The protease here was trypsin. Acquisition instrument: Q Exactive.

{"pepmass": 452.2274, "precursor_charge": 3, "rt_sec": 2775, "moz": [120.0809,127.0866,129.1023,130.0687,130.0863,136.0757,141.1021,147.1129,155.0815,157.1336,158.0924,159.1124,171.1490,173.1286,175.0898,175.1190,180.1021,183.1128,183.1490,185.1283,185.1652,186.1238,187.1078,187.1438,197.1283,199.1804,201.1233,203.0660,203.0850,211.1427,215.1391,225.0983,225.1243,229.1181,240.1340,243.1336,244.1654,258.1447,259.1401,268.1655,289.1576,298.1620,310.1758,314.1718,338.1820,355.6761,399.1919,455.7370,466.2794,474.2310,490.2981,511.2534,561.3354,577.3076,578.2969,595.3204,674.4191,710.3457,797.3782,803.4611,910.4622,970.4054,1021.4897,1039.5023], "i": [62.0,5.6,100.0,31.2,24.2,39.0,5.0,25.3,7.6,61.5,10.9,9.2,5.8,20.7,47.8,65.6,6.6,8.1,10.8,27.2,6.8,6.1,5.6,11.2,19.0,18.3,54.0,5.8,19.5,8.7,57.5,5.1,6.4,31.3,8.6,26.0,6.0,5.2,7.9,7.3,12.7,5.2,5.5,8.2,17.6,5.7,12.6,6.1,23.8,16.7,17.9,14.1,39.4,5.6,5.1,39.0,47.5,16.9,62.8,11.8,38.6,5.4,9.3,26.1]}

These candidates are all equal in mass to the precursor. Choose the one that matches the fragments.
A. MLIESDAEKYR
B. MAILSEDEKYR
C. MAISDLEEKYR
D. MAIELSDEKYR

D = MAIELSDEKYR. The b and y ions that match come to 5 for A, 9 for B, 7 for C and 13 for D.

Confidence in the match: secure, 99%
Peaks accounted for:
y1	175.1190
y2	338.1820
y3	466.2794
y4	595.3204
y4++	298.1620
y5	710.3457
y5++	355.6761
y6	797.3782
y6++	399.1919
y7	910.4622
y7++	455.7370
y8	1039.5023
b2	203.0850
y1-NH3	158.0924
y4-H2O	577.3076
y4-NH3	578.2969
y4-H2O++	289.1576
y8-H2O	1021.4897
y8-H2O++	511.2534
a2	175.0898
internal AIE	314.1718
imm(Y)	136.0757